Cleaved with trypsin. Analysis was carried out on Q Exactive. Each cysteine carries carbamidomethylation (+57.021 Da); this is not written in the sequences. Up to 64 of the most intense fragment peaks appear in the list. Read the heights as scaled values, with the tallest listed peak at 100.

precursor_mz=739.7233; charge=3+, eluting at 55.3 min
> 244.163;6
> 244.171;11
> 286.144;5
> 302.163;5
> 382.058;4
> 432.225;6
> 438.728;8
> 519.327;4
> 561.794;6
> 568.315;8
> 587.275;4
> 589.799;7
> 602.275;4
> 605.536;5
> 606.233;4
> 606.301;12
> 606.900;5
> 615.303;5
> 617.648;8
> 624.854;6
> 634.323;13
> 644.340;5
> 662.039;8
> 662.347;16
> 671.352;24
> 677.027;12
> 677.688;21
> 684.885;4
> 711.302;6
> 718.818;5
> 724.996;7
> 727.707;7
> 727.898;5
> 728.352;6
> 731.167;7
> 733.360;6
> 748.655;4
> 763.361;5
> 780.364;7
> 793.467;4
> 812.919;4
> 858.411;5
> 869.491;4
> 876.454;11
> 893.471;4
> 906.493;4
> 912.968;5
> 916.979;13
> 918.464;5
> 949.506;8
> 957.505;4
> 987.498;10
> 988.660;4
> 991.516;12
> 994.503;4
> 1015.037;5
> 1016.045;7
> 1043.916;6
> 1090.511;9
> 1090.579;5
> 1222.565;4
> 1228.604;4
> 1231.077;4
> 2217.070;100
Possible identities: {"STPVSDGKQGVATLLETTGMPK": "99%"}
PTMs: none | Elemental formula: C94H161N25O34S | Calculated monoisotopic mass: 2216.1358 Da | Source protein: Uncharacterized protein (CHLRE_10g420700v5, A8ICT4) | Residues: 49-70 | Organism: Chlamydomonas reinhardtii | Order taken from the database: S1-T2, S5-D6, G7-A12, G19-M20, P21-K22
Assignments: y2 244.163, y4 432.225, y6 634.323, y7 763.361, y8 876.454, y8(2+) 438.728, y10 1090.579, y18(2+) 916.979, y20(2+) 1015.037, y20(3+) 677.027, b3 286.144, b6 587.275, b13 1228.604, b14(2+) 671.352, b15(2+) 727.898, b18(2+) 893.471, b20(2+) 987.498, y19-H2O(2+) 957.505, b13-NH3(2+) 606.301, b14-H2O(2+) 662.347, b19-H2O(2+) 912.968